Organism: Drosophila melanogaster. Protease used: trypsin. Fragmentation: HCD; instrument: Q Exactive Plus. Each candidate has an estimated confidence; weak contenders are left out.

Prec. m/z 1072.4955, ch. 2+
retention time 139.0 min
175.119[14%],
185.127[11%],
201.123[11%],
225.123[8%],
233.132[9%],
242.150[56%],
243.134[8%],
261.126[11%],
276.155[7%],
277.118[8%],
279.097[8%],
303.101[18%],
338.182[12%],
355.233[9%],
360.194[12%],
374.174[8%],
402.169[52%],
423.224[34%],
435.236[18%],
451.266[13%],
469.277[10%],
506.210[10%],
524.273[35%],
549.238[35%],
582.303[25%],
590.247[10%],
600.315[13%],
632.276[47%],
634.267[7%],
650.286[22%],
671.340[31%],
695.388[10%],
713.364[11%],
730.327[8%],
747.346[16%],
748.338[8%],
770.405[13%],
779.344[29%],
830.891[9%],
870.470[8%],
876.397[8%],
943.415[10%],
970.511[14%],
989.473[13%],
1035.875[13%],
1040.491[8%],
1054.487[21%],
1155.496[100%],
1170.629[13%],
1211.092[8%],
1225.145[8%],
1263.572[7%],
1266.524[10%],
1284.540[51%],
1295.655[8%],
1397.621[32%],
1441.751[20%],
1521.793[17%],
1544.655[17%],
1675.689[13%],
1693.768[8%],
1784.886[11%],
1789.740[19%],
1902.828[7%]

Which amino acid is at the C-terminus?
It is arginine (R).

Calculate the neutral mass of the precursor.
2142.976 Da = 2 × (m/z − 1.00728).

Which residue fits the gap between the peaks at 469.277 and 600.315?
For a gap of 131.038, the match is methionine (M), with residue mass 131.040.

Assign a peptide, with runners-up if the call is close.
IQINMM(+15.99)IEPDDDFDIYR
Probability: 99%

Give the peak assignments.
175.119 = y1, 338.182 = y2, 451.266 = y3, 713.364 = y5, 943.415 = y7, 1155.496 = y9, 1284.540 = y10, 1397.621 = y11, 1544.655 = y12, 1675.689 = y13, 1789.740 = y14, 1902.828 = y15, 242.150 = b2, 355.233 = b3, 469.277 = b4, 600.315 = b5, 747.346 = b6, 989.473 = b8, 1266.524 = y10-H2O, 225.123 = b2-NH3, 582.303 = b5-H2O, 730.327 = b6-NH3, 1040.491 = precursor-CH4SO++, 233.132 = int(M(+15.99)I-CO), 243.134 = int(IE), 261.126 = int(M(+15.99)I), 506.210 = int(INMM(+15.99))

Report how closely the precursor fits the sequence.
m/z calculated: 1072.4874. Resulting error: +7.6 ppm.

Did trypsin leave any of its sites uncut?
Zero.

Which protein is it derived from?
Protein croquemort (crq, Q27367), residues 399 to 415.

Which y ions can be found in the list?
y1, y2, y3, y5, y7, y9, y10, y11, y12, y13, y14 and y15.